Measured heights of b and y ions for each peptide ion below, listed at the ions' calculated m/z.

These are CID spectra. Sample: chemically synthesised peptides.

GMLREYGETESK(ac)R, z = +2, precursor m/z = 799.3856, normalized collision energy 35
302.153=0.04 "b3"
345.224=0.06 "y2"
396.198=0.05 "y6 2+"
424.709=0.07 "y7 2+"
432.257=0.67 "y3"
458.254=0.16 "b4"
468.716=0.02 "b8 2+"
506.241=0.04 "y8 2+"
519.240=0.05 "b9 2+"
561.299=0.17 "y4"
570.762=0.08 "y9 2+"
583.761=0.04 "b10 2+"
587.297=0.31 "b5"
627.277=0.04 "b11 2+"
648.813=0.22 "y10 2+"
662.347=0.96 "y5"
705.355=0.14 "y11 2+"
712.330=0.02 "b12 2+"
750.360=0.27 "b6"
770.875=0.17 "y12 2+"
791.389=0.31 "y6"
807.382=0.13 "b7"
848.411=0.61 "y7"
936.424=0.73 "b8"
1011.474=0.89 "y8"
1037.472=0.16 "b9"
1140.517=0.56 "y9"
1166.515=1.00 "b10"
1253.547=0.13 "b11"
1423.652=0.31 "b12"

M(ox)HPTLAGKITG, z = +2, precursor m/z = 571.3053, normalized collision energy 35
177.087=0.03 "y2"
285.102=0.36 "b2"
290.171=0.04 "y3"
382.154=0.02 "b3"
418.266=0.03 "y4"
426.723=0.13 "b8 2+"
429.258=0.76 "y9 2+"
475.287=0.19 "y5"
483.202=0.60 "b4"
497.788=0.06 "y10 2+"
533.789=0.58 "b10 2+"
546.325=0.10 "y6"
596.286=0.07 "b5"
659.409=0.04 "y7"
667.323=0.16 "b6"
724.345=0.11 "b7"
760.456=0.03 "y8"
852.440=0.27 "b8"
857.509=1.00 "y9"
965.524=0.07 "b9"
994.568=0.01 "y10"

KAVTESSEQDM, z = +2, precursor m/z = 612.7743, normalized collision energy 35
200.139=0.02 "b2"
265.085=0.32 "y2"
299.208=0.22 "b3"
352.185=0.01 "b7 2+"
393.144=0.17 "y3"
400.255=0.13 "b4"
416.706=0.03 "b8 2+"
480.735=0.10 "b9 2+"
522.186=0.07 "y4"
529.298=0.65 "b5"
538.249=1.00 "b10 2+"
616.330=0.03 "b6"
696.250=0.34 "y6"
703.362=0.21 "b7"
825.293=0.12 "y7"
832.405=0.45 "b8"
926.341=0.34 "y8"
960.463=0.73 "b9"
1025.409=0.04 "y9"
1075.490=0.38 "b10"
1096.446=0.01 "y10"

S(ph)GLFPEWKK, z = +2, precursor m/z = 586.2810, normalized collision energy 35
225.027=0.02 "b2"
275.208=0.05 "y2"
338.111=0.81 "b3"
344.195=0.01 "y5 2+"
417.729=0.39 "y6 2+"
461.287=0.29 "y3"
474.271=0.20 "y7 2+"
485.180=0.14 "b4"
502.782=0.75 "y8 2+"
513.228=0.02 "b8 2+"
687.382=1.00 "y5"
711.275=0.08 "b6"
834.451=0.97 "y6"
897.354=0.05 "b7"
947.535=0.01 "y7"
1025.449=0.04 "b8"

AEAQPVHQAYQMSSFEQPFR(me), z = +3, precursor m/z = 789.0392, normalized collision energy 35
272.124=0.03 "b3"
336.203=0.04 "y2"
367.185=0.02 "b7 2+"
400.183=0.07 "b4"
419.216=0.05 "y6 2+"
433.256=0.69 "y3"
462.732=0.12 "y7 2+"
466.733=0.06 "b9 2+"
497.235=0.05 "b5"
506.248=0.03 "y8 2+"
548.265=0.16 "b10 2+"
561.314=0.52 "y4"
571.769=0.07 "y9 2+"
596.304=0.04 "b6"
612.294=0.44 "b11 2+"
635.798=0.20 "y10 2+"
677.814=0.37 "b12 2+"
690.357=0.81 "y5"
717.330=0.07 "y11 2+"
721.330=0.60 "b13 2+"
733.363=0.15 "b7"
752.848=0.11 "y12 2+"
764.846=0.44 "b14 2+"
816.877=0.04 "y13 2+"
837.425=0.59 "y6"
838.380=0.56 "b15 2+"
861.421=0.07 "b8"
885.407=0.13 "y14 2+"
902.902=0.70 "b16 2+"
924.457=0.57 "y7"
932.458=0.15 "b9"
966.931=1.00 "b17 2+"
983.467=0.33 "y16 2+"
1011.489=0.40 "y8"
1015.457=0.10 "b18 2+"
1047.497=0.04 "y17 2+"
1083.015=0.13 "y18 2+"
1088.991=0.44 "b19 2+"
1095.522=0.12 "b10"
1142.530=0.19 "y9"
1147.537=0.03 "y19 2+"
1223.580=0.08 "b11"
1270.589=0.02 "y10"
1354.621=0.03 "b12"
1441.653=0.02 "b13"
1528.685=0.03 "b14"

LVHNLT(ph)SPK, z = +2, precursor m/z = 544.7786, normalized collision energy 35
213.160=0.04 "b2"
232.634=0.01 "b4 2+"
244.166=0.07 "y2"
256.609=0.01 "y4 2+"
313.151=0.05 "y5 2+"
331.198=0.29 "y3"
350.219=0.14 "b3"
370.173=0.01 "y6 2+"
379.683=0.01 "b6 2+"
423.199=0.02 "b7 2+"
438.702=1.00 "y7 2+"
464.262=0.07 "b4"
488.237=0.12 "y8 2+"
512.212=0.15 "y4"
577.346=0.08 "b5"
625.296=0.06 "y5"
739.339=0.12 "y6"
758.360=0.02 "b6"
845.392=0.03 "b7"
876.398=0.09 "y7"
942.444=0.03 "b8"

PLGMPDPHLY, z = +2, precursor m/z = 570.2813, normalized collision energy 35
182.081=0.27 "y1"
268.166=0.03 "b3"
295.165=0.51 "y2"
371.182=0.05 "y6 2+"
399.206=0.09 "b4"
423.202=0.54 "b8 2+"
432.224=0.02 "y3"
465.213=0.23 "y8 2+"
479.744=1.00 "b9 2+"
496.259=0.05 "b5"
521.755=0.02 "y9 2+"
529.277=0.26 "y4"
611.286=0.19 "b6"
741.357=0.09 "y6"
845.397=0.95 "b8"
929.419=0.04 "y8"
958.482=0.89 "b9"
1042.503=0.01 "y9"

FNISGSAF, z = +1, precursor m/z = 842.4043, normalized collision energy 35
262.119=0.03 "b2"
375.203=0.03 "b3"
381.177=0.01 "y4"
462.235=0.08 "b4"
468.209=0.18 "y5"
519.256=0.07 "b5"
581.293=0.16 "y6"
606.288=0.30 "b6"
677.325=1.00 "b7"
695.336=0.02 "y7"